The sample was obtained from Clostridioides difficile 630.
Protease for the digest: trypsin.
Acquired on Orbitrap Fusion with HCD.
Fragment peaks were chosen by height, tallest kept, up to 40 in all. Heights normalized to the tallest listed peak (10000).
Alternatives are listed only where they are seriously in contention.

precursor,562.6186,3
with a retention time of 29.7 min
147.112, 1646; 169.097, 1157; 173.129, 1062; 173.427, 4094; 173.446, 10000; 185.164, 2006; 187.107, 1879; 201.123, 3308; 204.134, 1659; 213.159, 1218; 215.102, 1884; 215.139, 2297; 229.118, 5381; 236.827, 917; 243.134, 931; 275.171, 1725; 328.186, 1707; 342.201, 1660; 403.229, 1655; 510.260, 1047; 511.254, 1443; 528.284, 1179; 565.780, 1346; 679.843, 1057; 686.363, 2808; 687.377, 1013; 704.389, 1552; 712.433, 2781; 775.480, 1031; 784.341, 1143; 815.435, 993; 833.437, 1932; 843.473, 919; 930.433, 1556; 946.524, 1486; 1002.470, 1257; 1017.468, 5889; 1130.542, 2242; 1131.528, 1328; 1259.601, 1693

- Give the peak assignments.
  m/z 147.112: y1 +K
m/z 204.134: y2 +G
m/z 686.363: y5 +YRY
m/z 930.433: y7 +ED
m/z 1017.468: y8 +S
m/z 1130.542: y9 +L
m/z 565.780: y9++
m/z 1259.601: y10 +E
m/z 679.843: y11++ +V
m/z 215.102: b2 +VD
m/z 328.186: b3 +I
m/z 187.107: a2
m/z 342.201: IVE internal

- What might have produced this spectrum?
  #1 VDIVELSEDYRYGK (99%)
Probably co-isolated: QAIQSPLLETSIQGAK/3 at m/z 561.98, with y3 275.171, y4 403.229, y8 833.437, y9 946.524